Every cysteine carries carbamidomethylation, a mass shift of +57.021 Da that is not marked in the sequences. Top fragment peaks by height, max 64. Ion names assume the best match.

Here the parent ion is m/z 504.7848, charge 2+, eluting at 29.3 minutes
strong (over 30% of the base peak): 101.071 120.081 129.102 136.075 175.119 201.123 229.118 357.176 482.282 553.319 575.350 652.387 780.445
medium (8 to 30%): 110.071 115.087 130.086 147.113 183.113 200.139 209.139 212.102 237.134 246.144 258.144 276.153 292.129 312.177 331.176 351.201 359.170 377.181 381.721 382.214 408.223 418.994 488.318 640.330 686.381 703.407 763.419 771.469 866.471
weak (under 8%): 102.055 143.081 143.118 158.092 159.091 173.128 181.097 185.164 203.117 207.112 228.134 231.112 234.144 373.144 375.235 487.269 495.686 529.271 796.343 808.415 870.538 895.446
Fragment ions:
m/z 175.12: y1 +R
m/z 312.18: y2 +H
m/z 482.28: y4 +GL
m/z 553.32: y5 +A
m/z 652.39: y6 +V
m/z 780.45: y7 +Q
m/z 229.12: b2 +DL
m/z 357.18: b3 +Q
m/z 158.09: y1-NH3
m/z 763.42: y7-NH3
m/z 382.21: y7-NH3++
m/z 201.12: a2
m/z 200.14: int. QV-CO
m/z 228.13: int. QV
m/z 101.07: immonium Q
m/z 110.07: immonium H
Possible sequences:
1) DLQVAGLHR (0.99)
PTMs: none | Elemental formula: C43H73N15O13 | Theoretical neutral mass: 1007.5512 Da | Precursor mass error: +3.8 ppm | Bond coverage: 6 of 8 | Neutral mass: 1007.555 Da

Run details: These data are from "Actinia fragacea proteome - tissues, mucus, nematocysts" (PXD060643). Derived from Actinia fragacea. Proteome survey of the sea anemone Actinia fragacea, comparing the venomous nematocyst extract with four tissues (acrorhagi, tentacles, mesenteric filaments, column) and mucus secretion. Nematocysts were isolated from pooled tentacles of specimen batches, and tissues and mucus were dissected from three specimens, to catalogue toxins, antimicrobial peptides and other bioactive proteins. Experimental condition: material: nematocysts; extract: SDT buffer protein extract, trypsin digest. Proteins were digested with trypsin. The peptides were measured on Q Exactive HF.